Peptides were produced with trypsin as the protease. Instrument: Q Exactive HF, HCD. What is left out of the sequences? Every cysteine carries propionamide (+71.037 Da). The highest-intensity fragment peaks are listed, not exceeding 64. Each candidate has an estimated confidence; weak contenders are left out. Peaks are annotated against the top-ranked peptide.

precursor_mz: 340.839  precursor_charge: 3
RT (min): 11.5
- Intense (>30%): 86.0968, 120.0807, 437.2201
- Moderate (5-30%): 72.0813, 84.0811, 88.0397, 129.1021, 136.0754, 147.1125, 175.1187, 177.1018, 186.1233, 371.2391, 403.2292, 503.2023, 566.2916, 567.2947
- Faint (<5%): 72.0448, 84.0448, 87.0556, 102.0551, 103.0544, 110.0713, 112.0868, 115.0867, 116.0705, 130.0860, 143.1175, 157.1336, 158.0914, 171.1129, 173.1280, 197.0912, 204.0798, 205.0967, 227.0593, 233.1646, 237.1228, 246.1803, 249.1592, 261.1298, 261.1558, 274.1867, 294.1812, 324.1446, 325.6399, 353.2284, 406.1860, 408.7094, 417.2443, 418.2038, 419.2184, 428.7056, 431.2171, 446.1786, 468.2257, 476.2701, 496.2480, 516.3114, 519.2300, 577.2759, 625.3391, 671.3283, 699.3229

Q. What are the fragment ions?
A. 72.0813 -> V immonium; 88.0397 -> D immonium; 112.0868 -> R-NH3 immonium; 120.0807 -> F immonium; 158.0914 -> y1-NH3; 175.1187 -> y1; 177.1018 -> a2; 186.1233 -> y3^2; 205.0967 -> b2; 274.1867 -> y2; 325.6399 -> b5^2; 353.2284 -> y3-H2O; 371.2391 -> y3; 408.7094 -> y6^2; 428.7056 -> y7-NH3^2; 437.2201 -> y7^2; 446.1786 -> int. CRD; 503.2023 -> int. GCRD; 625.3391 -> y5-NH3

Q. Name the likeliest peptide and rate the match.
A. FGCRDPVR
Probability correct: 99%